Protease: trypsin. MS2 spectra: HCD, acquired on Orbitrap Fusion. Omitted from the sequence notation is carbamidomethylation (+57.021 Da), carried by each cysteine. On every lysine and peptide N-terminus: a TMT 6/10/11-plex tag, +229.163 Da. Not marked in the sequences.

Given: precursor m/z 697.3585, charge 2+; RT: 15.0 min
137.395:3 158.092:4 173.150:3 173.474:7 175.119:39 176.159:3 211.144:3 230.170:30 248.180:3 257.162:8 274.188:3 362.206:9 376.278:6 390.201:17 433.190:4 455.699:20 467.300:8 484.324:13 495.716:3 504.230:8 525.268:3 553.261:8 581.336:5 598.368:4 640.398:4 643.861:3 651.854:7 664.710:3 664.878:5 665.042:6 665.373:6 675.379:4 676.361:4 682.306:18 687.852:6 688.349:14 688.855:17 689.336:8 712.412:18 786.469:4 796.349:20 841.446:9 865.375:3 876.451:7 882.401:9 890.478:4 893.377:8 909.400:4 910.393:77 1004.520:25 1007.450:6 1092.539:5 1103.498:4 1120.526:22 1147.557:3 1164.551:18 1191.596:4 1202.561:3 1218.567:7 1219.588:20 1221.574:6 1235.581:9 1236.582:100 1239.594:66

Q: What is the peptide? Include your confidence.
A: CYENNPLVR (confidence 99%)

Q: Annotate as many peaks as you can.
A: 175.119 [y1], 274.188 [y2], 484.324 [y4], 598.368 [y5], 712.412 [y6], 841.446 [y7], 1004.520 [y8], 390.201 [b1], 553.261 [b2], 682.306 [b3], 796.349 [b4], 910.393 [b5], 1007.450 [b6], 1120.526 [b7], 1219.588 [b8], 158.092 [y1-17], 257.162 [y2-17], 467.300 [y4-17], 581.336 [y5-17], 893.377 [b5-17], 1103.498 [b7-17], 1202.561 [b8-17], 362.206 [a1], 525.268 [a2], 882.401 [a5], 1092.539 [a7], 1191.596 [a8], 688.349 [precursor-18^2], 688.855 [precursor-17^2], 211.144 [internal PL], 230.170 [tag ion]

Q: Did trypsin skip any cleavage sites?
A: There are none.

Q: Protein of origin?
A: 4-hydroxy-4-methyl-2-oxoglutarate aldolase (CHLRE_13g578150v5, A0A2K3D0A3), residues 63 to 71.

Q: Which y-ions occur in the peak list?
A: y1, y2, y4, y5, y6, y7 and y8.

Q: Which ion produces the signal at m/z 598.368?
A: It is y5 at m/z 598.368: the last 5 residues (NPLVR), charge 1+.